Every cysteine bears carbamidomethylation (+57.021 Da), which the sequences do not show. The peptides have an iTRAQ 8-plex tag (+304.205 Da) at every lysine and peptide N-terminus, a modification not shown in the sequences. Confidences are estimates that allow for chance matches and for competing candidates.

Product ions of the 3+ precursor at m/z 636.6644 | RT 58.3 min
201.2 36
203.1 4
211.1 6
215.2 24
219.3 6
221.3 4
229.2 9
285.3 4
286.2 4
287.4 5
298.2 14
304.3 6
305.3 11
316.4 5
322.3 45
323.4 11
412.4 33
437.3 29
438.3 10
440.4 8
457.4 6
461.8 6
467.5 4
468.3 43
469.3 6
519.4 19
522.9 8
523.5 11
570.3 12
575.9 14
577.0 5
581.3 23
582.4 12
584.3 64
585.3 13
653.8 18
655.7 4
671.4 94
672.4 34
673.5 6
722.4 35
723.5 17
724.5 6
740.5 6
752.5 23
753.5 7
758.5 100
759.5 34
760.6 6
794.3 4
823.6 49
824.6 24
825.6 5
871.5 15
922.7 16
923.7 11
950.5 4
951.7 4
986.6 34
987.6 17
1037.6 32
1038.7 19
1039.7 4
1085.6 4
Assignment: YLGNAVDLSSFDFR 0.99
Chemical formula: C80[13C]7H130N21[15N]O26; Calculated mass: 1906.9732 Da; Error: -0.9 ppm; Backbone bonds with an ion: 11 of 13; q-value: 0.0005; Precursor neutral mass: 1906.971 Da
Annotated peaks: y(3)²⁺ at 219.3, y(2)-H2O at 304.3, y(2)-NH3 at 305.3, y(2) at 322.3, b(5)²⁺ at 412.4, y(3) at 437.3, y(3) isotope at 438.3, a(1) at 440.4, b(1) at 468.3, b(1) isotope at 469.3, b(7)²⁺ at 519.4, b(8)²⁺ at 575.9, b(2) at 581.3, b(2) isotope at 582.4, y(4) at 584.3, y(4) isotope at 585.3, b(10)-H2O²⁺ at 653.8, y(5) at 671.4, y(5) isotope at 672.4, b(4) at 752.5, b(4) isotope at 753.5, y(6) at 758.5, y(6) isotope at 759.5, b(5) at 823.6, b(5) isotope at 824.6, y(7) at 871.5, b(6) at 922.7, b(6) isotope at 923.7, y(8) at 986.6, y(8) isotope at 987.6, b(7) at 1037.6, b(7) isotope at 1038.7, y(9) at 1085.6

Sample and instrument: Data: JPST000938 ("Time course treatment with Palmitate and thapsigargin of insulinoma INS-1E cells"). Sample species: Rattus rattus. Digestion: trypsin. The measurements used LTQ Orbitrap Velos as the mass spectrometer and CID for fragmentation. Fragment m/z values are accurate only to about 0.5.